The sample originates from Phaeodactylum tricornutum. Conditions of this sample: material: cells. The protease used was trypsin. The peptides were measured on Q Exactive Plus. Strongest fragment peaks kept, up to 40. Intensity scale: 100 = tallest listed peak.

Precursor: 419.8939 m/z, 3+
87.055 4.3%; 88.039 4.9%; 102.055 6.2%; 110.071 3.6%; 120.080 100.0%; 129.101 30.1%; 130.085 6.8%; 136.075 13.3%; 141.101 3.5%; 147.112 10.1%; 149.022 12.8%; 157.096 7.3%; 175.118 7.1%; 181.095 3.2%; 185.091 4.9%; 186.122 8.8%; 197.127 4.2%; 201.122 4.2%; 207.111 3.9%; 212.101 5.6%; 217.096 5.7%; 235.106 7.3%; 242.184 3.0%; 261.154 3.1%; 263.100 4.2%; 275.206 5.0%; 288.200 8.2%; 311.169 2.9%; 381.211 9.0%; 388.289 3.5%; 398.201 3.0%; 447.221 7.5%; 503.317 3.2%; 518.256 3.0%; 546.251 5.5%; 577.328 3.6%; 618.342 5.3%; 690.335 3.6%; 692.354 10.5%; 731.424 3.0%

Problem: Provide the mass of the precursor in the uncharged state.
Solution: 1256.660 Da; that is (m/z − 1.00728) times 3.

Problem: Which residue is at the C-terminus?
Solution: K = lysine.

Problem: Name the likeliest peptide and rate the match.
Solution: {"SPNVEIDDLKK": "very high, 99%"}

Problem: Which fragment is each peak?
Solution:
* 87.06 = imm. N
* 88.04 = imm. D
* 102.06 = imm. E
* 129.10 = y1-H2O+
* 130.09 = y1-NH3+
* 147.11 = y1+
* 157.10 = a2+
* 185.09 = b2+
* 275.21 = y2+
* 388.29 = y3+
* 398.20 = b4+
* 503.32 = y4+
* 618.34 = y5+
* 731.42 = y6+

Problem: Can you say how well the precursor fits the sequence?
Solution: The m/z calculates to 419.8944, so the error is -1.1 ppm.